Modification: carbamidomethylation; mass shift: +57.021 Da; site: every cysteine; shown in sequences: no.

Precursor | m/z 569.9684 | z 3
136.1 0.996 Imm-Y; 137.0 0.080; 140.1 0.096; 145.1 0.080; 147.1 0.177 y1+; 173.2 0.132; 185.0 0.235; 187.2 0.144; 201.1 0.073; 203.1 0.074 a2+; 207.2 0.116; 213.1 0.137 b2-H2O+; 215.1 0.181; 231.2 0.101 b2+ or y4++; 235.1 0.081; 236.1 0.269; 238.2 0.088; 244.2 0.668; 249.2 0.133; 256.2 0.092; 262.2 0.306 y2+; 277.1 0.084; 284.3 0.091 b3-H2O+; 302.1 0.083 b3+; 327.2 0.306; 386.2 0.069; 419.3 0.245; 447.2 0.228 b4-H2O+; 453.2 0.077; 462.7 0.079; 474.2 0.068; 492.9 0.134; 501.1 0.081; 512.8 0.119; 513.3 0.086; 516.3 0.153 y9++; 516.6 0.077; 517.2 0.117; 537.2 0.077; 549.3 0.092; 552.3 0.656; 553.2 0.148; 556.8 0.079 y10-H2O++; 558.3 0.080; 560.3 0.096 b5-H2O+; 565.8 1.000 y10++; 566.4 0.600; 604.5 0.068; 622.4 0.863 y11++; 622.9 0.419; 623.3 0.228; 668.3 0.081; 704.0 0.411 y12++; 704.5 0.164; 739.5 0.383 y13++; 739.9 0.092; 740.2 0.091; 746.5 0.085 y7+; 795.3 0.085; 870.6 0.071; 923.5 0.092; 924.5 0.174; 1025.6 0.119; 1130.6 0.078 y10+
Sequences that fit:
- ETAYIVERPSTAKDK: 0.99
Calculated monoisotopic mass: 1706.8839 Da; Bonds covered: 8 of 14; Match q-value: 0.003; Protein match: Bcl-2-associated transcription factor 1 (Bclaf1, Q8K019); Residues: 461-475; Residues the ladder does not order: E1-T2, E7-R8, P9-K13

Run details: Sampled organism(s): Mus musculus. Conditions of this sample: strain: embryonic stem cells; material: nuclear extract; genotype: FLAG-BMAL1 expressing; treatment: anti-FLAG immunoprecipitation; extract: anti-FLAG pull-down, on-bead tryptic digest. The proteins underwent trypsin digestion. How were the spectra acquired? On LTQ Orbitrap, using HCD. Low-resolution MS/MS; allow 0.5 m/z on fragment masses.